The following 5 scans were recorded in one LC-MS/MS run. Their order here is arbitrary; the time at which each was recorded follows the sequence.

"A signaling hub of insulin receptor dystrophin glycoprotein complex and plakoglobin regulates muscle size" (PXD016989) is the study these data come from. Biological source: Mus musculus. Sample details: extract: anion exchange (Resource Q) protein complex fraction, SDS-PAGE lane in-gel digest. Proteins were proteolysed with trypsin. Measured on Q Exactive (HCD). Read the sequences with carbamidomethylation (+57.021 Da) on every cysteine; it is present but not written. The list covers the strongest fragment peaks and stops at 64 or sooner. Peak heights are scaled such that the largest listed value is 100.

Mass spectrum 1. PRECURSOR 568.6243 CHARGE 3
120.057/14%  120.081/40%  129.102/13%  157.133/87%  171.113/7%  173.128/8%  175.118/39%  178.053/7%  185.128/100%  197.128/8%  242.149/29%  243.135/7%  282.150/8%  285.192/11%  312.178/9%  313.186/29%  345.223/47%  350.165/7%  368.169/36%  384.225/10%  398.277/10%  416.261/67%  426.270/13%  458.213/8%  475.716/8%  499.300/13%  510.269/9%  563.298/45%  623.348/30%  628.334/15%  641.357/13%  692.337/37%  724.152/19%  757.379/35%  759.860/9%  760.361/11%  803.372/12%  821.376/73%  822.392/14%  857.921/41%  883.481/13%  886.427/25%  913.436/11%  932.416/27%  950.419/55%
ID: LAAGLAGSLEEQ(deam)M(ox)AGLR
Certainty: 99%
Fragment matches:
m/z 157.13: a2
m/z 171.11: internal GL
m/z 175.12: y1
m/z 185.13: b2
m/z 242.15: internal AGL
m/z 243.14: internal LE
m/z 282.15: y5++
m/z 285.19: a4
m/z 313.19: b4
m/z 345.22: y3
m/z 398.28: a5
m/z 416.26: y4
m/z 426.27: b5
m/z 475.72: y8++
m/z 499.30: y5-CH4SO
m/z 563.30: y5
m/z 623.35: b8-H2O
m/z 628.33: y6-CH4SO
m/z 641.36: b8
m/z 692.34: y6
m/z 757.38: y7-CH4SO
m/z 760.36: y15++
m/z 803.37: y7-H2O
m/z 821.38: y7
m/z 883.48: b10
m/z 886.43: y8-CH4SO
m/z 932.42: y8-H2O
m/z 950.42: y8
RT: 60.1 min

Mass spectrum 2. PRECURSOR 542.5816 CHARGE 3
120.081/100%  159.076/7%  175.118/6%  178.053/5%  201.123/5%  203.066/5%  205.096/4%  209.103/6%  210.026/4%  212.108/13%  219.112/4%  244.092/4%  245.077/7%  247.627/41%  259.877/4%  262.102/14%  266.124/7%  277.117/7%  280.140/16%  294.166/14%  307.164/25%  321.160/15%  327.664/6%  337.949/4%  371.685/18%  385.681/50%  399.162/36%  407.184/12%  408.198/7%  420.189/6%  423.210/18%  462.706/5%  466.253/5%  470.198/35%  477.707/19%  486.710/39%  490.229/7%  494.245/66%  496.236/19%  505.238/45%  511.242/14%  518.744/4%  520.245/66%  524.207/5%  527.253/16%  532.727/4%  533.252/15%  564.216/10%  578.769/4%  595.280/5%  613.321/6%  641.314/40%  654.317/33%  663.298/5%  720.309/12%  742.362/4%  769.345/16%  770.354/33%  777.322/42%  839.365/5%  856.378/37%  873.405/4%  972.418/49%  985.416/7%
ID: RHEAFESDLAAHQD
Certainty: 99%
Fragment matches:
m/z 120.08: Imm-F
m/z 203.07: internal SD
m/z 209.10: internal AH
m/z 212.11: b3++
m/z 219.11: internal AF
m/z 244.09: y2-H2O
m/z 245.08: y2-NH3
m/z 247.63: b4++
m/z 262.10: y2
m/z 266.12: internal HQ
m/z 277.12: internal FE
m/z 280.14: internal AAH
m/z 294.17: b2
m/z 321.16: b5++
m/z 327.66: y6++
m/z 385.68: b6++
m/z 399.16: y3
m/z 408.20: internal AAHQ
m/z 420.19: b7-H2O++
m/z 423.21: b3
m/z 466.25: a4
m/z 470.20: y4
m/z 477.71: b8-H2O++
m/z 486.71: b8++
m/z 494.25: b4
m/z 524.21: y5-NH3
m/z 578.77: b10++
m/z 613.32: a5
m/z 641.31: b5
m/z 654.32: y6
m/z 742.36: a6
m/z 769.35: y7
m/z 770.35: b6
m/z 856.38: y8
m/z 972.42: b8
m/z 985.42: y9
RT: 34.8 min

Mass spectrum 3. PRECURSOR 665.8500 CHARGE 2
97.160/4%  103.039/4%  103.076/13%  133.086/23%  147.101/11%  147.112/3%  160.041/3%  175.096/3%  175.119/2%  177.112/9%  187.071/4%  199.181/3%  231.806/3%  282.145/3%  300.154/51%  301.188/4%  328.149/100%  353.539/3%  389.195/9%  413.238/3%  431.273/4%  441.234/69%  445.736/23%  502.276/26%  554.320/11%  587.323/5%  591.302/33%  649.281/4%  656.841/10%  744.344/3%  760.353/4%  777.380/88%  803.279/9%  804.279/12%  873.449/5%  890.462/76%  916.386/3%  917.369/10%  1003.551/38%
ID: (fo)-EGLLLWCQRK
Certainty: 90%
Fragment matches:
m/z 147.11: y1
m/z 187.07: a2
m/z 300.15: a3
m/z 328.15: b3
m/z 389.20: y5++
m/z 413.24: a4
m/z 431.27: y3
m/z 441.23: b4
m/z 445.74: y6++
m/z 502.28: y7++
m/z 554.32: b5
m/z 587.32: y9++
m/z 591.30: y4
m/z 656.84: precursor-H2O++
m/z 760.35: y5-NH3
m/z 777.38: y5
m/z 873.45: y6-NH3
m/z 890.46: y6
m/z 1003.55: y7
RT: 67.3 min

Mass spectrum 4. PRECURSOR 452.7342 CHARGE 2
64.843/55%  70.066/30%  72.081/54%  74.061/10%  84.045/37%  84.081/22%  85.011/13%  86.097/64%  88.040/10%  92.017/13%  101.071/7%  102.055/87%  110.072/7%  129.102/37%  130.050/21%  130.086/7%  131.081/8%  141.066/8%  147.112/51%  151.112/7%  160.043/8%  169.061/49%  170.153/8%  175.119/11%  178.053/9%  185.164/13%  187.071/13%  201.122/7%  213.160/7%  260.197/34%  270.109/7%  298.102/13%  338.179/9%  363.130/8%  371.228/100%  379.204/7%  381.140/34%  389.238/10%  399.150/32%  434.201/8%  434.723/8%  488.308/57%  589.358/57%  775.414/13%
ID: EGETVT(fo)LK
Certainty: 90%
Fragment matches:
m/z 72.08: Imm-V
m/z 74.06: Imm-T
m/z 84.05: Imm-E-H2O
m/z 84.08: Imm-K-NH3
m/z 86.10: Imm-L/I
m/z 102.06: a1
m/z 129.10: y1-H2O
m/z 130.09: y1-NH3
m/z 147.11: y1
m/z 169.06: b2-H2O
m/z 187.07: b2
m/z 201.12: internal TV
m/z 260.20: y2
m/z 298.10: b3-H2O
m/z 371.23: y3-H2O
m/z 379.20: y7-H2O++
m/z 389.24: y3
m/z 399.15: b4-H2O
m/z 488.31: y4
m/z 589.36: y5
m/z 775.41: y7
RT: 33.9 min

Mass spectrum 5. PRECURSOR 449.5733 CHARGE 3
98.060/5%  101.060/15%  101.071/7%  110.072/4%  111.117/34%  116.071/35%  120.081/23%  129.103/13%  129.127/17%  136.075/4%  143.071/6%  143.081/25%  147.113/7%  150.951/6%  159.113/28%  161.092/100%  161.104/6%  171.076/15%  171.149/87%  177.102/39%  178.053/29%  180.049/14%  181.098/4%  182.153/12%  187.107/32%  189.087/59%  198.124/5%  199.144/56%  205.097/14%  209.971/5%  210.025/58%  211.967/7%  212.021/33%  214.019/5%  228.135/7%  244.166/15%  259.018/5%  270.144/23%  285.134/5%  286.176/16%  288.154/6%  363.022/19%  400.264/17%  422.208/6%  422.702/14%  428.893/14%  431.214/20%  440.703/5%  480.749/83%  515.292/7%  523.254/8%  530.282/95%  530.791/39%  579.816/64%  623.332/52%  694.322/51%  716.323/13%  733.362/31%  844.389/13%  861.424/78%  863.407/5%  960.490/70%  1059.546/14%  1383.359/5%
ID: TSVVVQW(diox)DRPK
Certainty: 90%
Fragment matches:
m/z 101.07: Imm-Q
m/z 129.10: y1-H2O
m/z 147.11: y1
m/z 159.11: internal SV-CO
m/z 161.09: a2
m/z 171.08: b2-H2O
m/z 171.15: internal VV-CO
m/z 187.11: internal SV
m/z 189.09: b2
m/z 199.14: internal VV
m/z 228.14: internal VQ
m/z 244.17: y2
m/z 270.14: b3-H2O
m/z 286.18: internal SVV
m/z 288.15: b3
m/z 400.26: y3
m/z 422.21: y6-H2O++
m/z 422.70: y6-NH3++
m/z 431.21: y6++
m/z 480.75: y7++
m/z 515.29: y4
m/z 530.28: y8++
m/z 579.82: y9++
m/z 623.33: y10++
m/z 733.36: y5
m/z 844.39: y6-NH3
m/z 861.42: y6
m/z 960.49: y7
RT: 40.3 min